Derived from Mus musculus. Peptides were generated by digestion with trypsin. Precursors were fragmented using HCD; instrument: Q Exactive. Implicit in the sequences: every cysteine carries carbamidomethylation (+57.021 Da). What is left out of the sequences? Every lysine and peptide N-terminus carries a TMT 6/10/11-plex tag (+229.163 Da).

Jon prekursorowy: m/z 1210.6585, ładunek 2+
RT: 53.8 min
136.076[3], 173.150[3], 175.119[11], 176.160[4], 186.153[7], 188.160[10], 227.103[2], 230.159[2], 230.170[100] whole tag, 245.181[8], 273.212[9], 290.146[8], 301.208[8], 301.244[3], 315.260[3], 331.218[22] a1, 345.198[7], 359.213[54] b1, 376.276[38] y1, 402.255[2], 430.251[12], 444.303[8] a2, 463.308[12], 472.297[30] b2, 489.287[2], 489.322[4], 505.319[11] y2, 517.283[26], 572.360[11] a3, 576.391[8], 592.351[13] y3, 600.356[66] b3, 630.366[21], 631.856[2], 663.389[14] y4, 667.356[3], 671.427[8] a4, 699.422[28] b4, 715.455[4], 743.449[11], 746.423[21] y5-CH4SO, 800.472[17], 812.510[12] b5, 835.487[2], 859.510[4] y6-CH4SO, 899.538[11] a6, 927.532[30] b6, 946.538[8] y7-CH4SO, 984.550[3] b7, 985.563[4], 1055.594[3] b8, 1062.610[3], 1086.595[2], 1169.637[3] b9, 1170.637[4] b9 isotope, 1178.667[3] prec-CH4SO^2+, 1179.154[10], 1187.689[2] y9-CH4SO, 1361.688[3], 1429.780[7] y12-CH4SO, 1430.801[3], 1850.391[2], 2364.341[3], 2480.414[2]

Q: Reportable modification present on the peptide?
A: Yes, it has oxidation on M14.

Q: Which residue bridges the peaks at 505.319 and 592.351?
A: The residue matching the gap of 87.032 is serine (S), residue mass 87.032.

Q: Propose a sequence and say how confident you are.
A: {"ELQVLDGANIQSIM[+15.9949]ASEK": "high"}

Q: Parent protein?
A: Exocyst complex component 1 (Exoc1, Q8R3S6), residues 195 to 212.

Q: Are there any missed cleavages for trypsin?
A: No site was missed.

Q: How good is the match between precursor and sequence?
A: With a calculated m/z of 1210.6590, the error comes to -0.4 ppm.